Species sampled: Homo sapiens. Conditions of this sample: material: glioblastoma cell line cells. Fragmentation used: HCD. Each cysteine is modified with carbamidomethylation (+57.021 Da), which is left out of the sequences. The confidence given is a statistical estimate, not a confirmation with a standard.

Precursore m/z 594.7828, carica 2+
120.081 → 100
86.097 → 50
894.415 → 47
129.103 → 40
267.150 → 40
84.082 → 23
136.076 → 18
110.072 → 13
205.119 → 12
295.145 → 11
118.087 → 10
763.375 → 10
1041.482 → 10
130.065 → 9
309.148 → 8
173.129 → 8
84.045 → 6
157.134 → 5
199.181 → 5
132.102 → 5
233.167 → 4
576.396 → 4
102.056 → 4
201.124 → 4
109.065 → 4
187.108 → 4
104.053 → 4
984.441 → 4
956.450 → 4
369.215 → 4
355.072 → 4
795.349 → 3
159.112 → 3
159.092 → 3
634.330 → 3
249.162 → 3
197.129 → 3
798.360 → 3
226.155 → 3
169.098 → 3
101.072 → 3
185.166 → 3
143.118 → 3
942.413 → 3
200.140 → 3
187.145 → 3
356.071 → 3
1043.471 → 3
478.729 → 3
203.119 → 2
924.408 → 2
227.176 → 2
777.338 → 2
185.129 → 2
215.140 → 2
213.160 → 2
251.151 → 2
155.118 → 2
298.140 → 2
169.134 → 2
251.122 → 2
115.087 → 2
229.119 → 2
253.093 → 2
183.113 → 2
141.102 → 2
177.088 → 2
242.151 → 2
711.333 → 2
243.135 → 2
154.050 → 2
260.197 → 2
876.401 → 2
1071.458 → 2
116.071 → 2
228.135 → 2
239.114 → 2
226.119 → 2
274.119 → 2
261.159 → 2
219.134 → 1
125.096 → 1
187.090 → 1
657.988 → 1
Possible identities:
* FFMERSWSV (99%)
PTMs: none
Elemental formula: C56H77N13O14S
Protein: Sterol regulatory element-binding protein 2 (SREBF2, Q12772)
Residues: 769-777
Protein's organism: Homo sapiens
Precursor neutral mass: 1187.551 Da
Residues whose order the peaks leave open: none
Annotated peaks: 84.045 (immonium E-18), 102.056 (immonium E), 104.053 (immonium M), 118.087 (y1), 120.081 (immonium F), 159.092 (immonium W), 187.108 (y2-18), 205.119 (y2), 267.150 (a2), 274.119 (internal-SW), 295.145 (b2), 634.330 (y5), 711.333 (b5), 763.375 (y6), 798.360 (b6), 876.401 (y7-18), 894.415 (y7), 956.450 (a7), 984.441 (b7), 1041.482 (y8)